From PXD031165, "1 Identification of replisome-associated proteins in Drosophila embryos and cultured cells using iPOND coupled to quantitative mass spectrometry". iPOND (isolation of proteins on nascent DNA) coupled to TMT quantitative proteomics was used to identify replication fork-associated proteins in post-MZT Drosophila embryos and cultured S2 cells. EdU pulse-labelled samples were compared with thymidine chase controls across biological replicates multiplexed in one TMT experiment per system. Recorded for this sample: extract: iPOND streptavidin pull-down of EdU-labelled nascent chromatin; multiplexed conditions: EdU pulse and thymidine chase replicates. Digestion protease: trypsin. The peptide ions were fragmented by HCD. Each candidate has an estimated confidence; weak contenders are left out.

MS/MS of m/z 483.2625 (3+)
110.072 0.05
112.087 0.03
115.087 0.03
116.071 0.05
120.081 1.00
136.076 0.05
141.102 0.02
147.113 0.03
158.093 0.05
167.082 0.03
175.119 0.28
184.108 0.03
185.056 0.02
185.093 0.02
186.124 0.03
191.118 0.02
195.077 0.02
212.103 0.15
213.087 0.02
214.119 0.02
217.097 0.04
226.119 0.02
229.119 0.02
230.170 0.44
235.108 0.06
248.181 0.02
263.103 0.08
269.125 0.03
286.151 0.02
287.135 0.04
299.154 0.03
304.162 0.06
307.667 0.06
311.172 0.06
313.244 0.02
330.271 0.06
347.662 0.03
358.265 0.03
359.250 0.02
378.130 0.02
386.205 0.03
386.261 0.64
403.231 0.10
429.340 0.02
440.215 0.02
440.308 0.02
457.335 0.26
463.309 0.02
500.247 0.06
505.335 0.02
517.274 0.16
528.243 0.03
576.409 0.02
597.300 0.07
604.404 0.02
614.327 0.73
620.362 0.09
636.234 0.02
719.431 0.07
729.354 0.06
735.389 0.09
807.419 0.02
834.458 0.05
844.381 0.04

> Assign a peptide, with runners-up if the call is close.
* VK[TMT6plex]FDDPNVER (prob. 99%)

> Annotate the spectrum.
112.087: Imm-R-NH3
120.081: Imm-F
158.093: y1-NH3
175.119: y1
184.108: int PN-CO
185.093: int DP-CO
186.124: int NV-CO
212.103: int PN
213.087: int DP
214.119: int NV
229.119: int VE
230.170: whole tag
235.108: int FD-CO
263.103: int FD
286.151: y2-H2O
287.135: y2-NH3
299.154: y5-NH3++
304.162: y2
307.667: y5++
311.172: int PNV
378.130: int FDD
386.205: y3-NH3
403.231: y3
429.340: a2
440.215: int PNVE
440.308: b2-NH3
457.335: b2
500.247: y4-NH3
505.335: int K[TMT6plex]F
517.274: y4
576.409: a3
597.300: y5-NH3
604.404: b3
614.327: y5
620.362: int K[TMT6plex]FD
719.431: b4
729.354: y6
735.389: int K[TMT6plex]FDD
834.458: b5
844.381: y7

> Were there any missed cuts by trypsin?
missed=1; after K2.

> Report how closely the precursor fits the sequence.
The calculated m/z comes out at 483.2629, for an error of -0.9 ppm.

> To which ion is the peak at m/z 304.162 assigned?
It is y2 at m/z 304.162: the last 2 residues (ER), charge 1+.